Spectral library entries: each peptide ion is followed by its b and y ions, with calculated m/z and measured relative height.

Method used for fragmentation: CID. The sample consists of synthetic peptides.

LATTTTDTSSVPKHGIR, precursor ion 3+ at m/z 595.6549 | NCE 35
[173.12, 3] (y3++)
[175.12, 5] (y1)
[185.13, 44] (b2)
[241.65, 12] (y4++)
[286.18, 26] (b3)
[288.20, 3] (y2)
[305.69, 2] (y5++)
[345.22, 8] (y3)
[354.22, 37] (y6++)
[387.22, 10] (b4)
[403.75, 10] (y7++)
[447.27, 7] (y8++)
[482.28, 31] (y4)
[488.27, 24] (b5)
[490.79, 12] (y9++)
[541.31, 71] (y10++)
[598.82, 6] (y11++)
[610.38, 2] (y5)
[649.35, 206] (y12++)
[652.34, 3] (b13++)
[699.87, 183] (y13++)
[704.35, 5] (b7)
[707.43, 41] (y6)
[720.87, 8] (b14++)
[749.38, 2] (b15++)
[750.39, 243] (y14++)
[800.92, 999] (y15++)
[805.39, 12] (b8)
[805.92, 12] (b16++)
[806.50, 19] (y7)
[836.44, 106] (y16++)
[892.43, 1] (b9)
[893.53, 2] (y8)
[979.46, 1] (b10)
[980.56, 1] (y9)
[1078.53, 1] (b11)
[1081.61, 1] (y10)
[1398.73, 1] (y13)
[1440.73, 1] (b14)

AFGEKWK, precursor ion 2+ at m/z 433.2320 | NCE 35
[147.11, 23] (y1)
[219.11, 181] (b2)
[267.14, 1] (b5++)
[276.13, 28] (b3)
[295.67, 1] (y4++)
[324.18, 110] (y5++)
[333.19, 81] (y2)
[360.18, 3] (b6++)
[397.71, 536] (y6++)
[405.18, 43] (b4)
[461.29, 81] (y3)
[533.27, 20] (b5)
[590.33, 44] (y4)
[647.35, 999] (y5)
[719.35, 68] (b6)
[794.42, 33] (y6)

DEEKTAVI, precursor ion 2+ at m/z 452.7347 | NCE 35
[132.10, 83] (y1)
[231.17, 58] (y2)
[245.08, 177] (b2)
[251.61, 1] (b4++)
[266.18, 1] (y5++)
[302.13, 7] (b5++)
[302.21, 7] (y3)
[337.65, 14] (b6++)
[374.12, 58] (b3)
[387.19, 185] (b7++)
[395.22, 16] (y7++)
[403.26, 39] (y4)
[502.21, 19] (b4)
[531.35, 93] (y5)
[603.26, 12] (b5)
[660.39, 381] (y6)
[674.30, 161] (b6)
[773.37, 999] (b7)
[789.44, 1] (y7)

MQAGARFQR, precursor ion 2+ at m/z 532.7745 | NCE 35
[175.12, 429] (y1)
[260.11, 600] (b2)
[303.18, 120] (y2)
[331.14, 290] (b3)
[339.20, 35] (y5++)
[367.71, 130] (y6++)
[381.69, 36] (b7++)
[403.23, 327] (y7++)
[445.72, 57] (b8++)
[450.25, 835] (y3)
[459.20, 159] (b5)
[467.25, 262] (y8++)
[606.35, 46] (y4)
[615.30, 288] (b6)
[677.38, 43] (y5)
[734.41, 209] (y6)
[762.37, 141] (b7)
[805.44, 211] (y7)
[890.43, 999] (b8)
[933.50, 17] (y8)

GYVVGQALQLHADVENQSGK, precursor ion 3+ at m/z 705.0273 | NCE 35
[204.13, 1] (y2)
[210.12, 1] (y4++)
[221.09, 28] (b2)
[267.14, 1] (y5++)
[291.17, 3] (y3)
[320.16, 104] (b3)
[331.66, 1] (y6++)
[381.19, 3] (y7++)
[419.22, 53] (y4)
[419.23, 53] (b4)
[474.23, 4] (y9++)
[476.25, 19] (b5)
[533.27, 7] (y5)
[542.75, 36] (y10++)
[583.82, 7] (b11++)
[599.30, 80] (y11++)
[604.31, 19] (b6)
[619.34, 6] (b12++)
[662.31, 17] (y6)
[663.33, 152] (y12++)
[675.35, 40] (b7)
[676.85, 25] (b13++)
[719.87, 104] (y13++)
[726.39, 12] (b14++)
[755.39, 123] (y14++)
[761.38, 14] (y7)
[788.43, 45] (b8)
[790.91, 12] (b15++)
[819.42, 142] (y15++)
[847.93, 999] (y16++)
[847.93, 999] (b16++)
[876.41, 9] (y8)
[897.46, 747] (y17++)
[911.96, 4] (b17++)
[916.49, 17] (b9)
[946.99, 177] (y18++)
[947.44, 177] (y9)
[983.98, 6] (b19++)
[1028.53, 1] (y19++)
[1029.57, 13] (b10)
[1084.50, 6] (y10)
[1166.63, 1] (b11)
[1197.59, 2] (y11)
[1237.67, 1] (b12)
[1325.64, 1] (y12)
[1438.73, 1] (y13)

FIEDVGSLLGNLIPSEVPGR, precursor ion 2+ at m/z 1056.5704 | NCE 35
[329.19, 70] (y3)
[390.20, 1] (b3)
[428.26, 61] (y4)
[505.23, 4] (b4)
[541.30, 1] (y10++)
[557.30, 7] (y5)
[569.81, 1] (y11++)
[604.30, 7] (b5)
[626.36, 1] (y12++)
[644.34, 14] (y6)
[661.32, 4] (b6)
[726.41, 1] (y14++)
[741.39, 999] (y7)
[748.35, 7] (b7)
[854.47, 153] (y8)
[861.44, 29] (b8)
[926.49, 5] (y18++)
[967.56, 31] (y9)
[974.52, 61] (b9)
[1031.54, 17] (b10)
[1081.60, 37] (y10)
[1138.62, 137] (y11)
[1145.58, 16] (b11)
[1251.71, 63] (y12)
[1258.67, 115] (b12)
[1364.79, 10] (y13)
[1371.75, 431] (b13)
[1451.82, 12] (y14)
[1468.80, 6] (b14)
[1508.84, 29] (y15)
[1555.84, 3] (b15)
[1607.91, 3] (y16)
[1684.88, 31] (b16)
[1722.94, 2] (y17)
[1783.95, 115] (b17)
[1851.98, 1] (y18)
[1881.00, 1] (b18)
[1938.02, 2] (b19)

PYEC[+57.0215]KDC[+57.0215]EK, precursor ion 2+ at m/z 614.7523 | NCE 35
[261.12, 370] (b2)
[276.11, 60] (y4++)
[276.16, 60] (y2)
[339.65, 26] (b5++)
[340.16, 28] (y5++)
[390.17, 306] (b3)
[397.16, 11] (b6++)
[420.17, 38] (y6++)
[436.19, 74] (y3)
[477.18, 59] (b7++)
[541.70, 170] (b8++)
[550.20, 455] (b4)
[551.21, 90] (y4)
[566.23, 475] (y8++)
[678.29, 64] (b5)
[679.31, 356] (y5)
[793.32, 46] (b6)
[839.34, 772] (y6)
[953.35, 46] (b7)
[968.38, 999] (y7)
[1082.39, 97] (b8)
[1131.44, 192] (y8)